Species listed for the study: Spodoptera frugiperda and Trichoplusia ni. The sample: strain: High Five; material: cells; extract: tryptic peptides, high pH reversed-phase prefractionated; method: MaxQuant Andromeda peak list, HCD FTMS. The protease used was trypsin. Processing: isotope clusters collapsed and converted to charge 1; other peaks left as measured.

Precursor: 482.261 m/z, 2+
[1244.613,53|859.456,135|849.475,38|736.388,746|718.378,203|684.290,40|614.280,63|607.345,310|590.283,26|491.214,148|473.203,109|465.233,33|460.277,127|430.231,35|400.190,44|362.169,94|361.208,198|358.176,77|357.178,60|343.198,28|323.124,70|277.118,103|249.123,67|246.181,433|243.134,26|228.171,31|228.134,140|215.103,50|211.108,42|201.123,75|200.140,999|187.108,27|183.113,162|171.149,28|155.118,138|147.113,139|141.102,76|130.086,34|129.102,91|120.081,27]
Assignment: NIEFVDVK, probability 99%
Elemental formula: C44H70N10O14; Share of listed intensity explained: 78%; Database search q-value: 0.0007; Residues whose order the peaks leave open: none
Ion assignments: imm(F) = 120.08, y1-H2O = 129.10, y1-NH3 = 130.09, y1 = 147.11, VD-CO internal = 187.11, a2 = 200.14, b2-NH3 = 211.11, VD internal = 215.10, b2 = 228.13, y2-H2O = 228.17, IE internal = 243.13, y2 = 246.18, EF-CO internal = 249.12, EF internal = 277.12, y3-H2O = 343.20, b3 = 357.18, y3 = 361.21, FVD internal = 362.17, y4 = 460.28, EFVD internal = 491.21, y5 = 607.35, y6-H2O = 718.38, y6 = 736.39, y7 = 849.48